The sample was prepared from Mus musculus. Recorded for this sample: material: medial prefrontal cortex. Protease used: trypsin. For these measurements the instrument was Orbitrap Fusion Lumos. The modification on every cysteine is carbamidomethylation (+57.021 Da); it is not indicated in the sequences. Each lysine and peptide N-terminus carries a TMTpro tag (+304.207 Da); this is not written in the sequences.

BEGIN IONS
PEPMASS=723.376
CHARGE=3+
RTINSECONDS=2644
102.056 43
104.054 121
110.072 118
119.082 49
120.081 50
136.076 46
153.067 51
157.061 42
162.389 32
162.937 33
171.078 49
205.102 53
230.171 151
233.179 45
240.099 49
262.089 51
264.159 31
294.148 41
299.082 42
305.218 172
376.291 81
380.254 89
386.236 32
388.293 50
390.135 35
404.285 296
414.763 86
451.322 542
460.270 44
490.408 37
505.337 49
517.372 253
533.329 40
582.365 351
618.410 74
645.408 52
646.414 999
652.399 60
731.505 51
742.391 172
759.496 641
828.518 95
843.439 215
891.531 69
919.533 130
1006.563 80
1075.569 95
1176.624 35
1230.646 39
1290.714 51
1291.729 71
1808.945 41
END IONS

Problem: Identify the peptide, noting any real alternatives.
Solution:
- VIELCSSTMTCMK 99%

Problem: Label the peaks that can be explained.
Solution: {"immonium E": 102.056, "immonium M": 104.054, "internal-TC": 262.089, "intact tag": 305.218, "a1": 376.291, "b1": 404.285, "y1": 451.322, "b2": 517.372, "y2": 582.365, "a3": 618.410, "b3": 646.414, "a4": 731.505, "y3": 742.391, "b4": 759.496, "y4": 843.439, "a5": 891.531, "b5": 919.533, "b6": 1006.563, "b7-H2O": 1075.569, "b8-H2O": 1176.624}

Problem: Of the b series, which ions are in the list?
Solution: b1, b2, b3, b4, b5 and b6.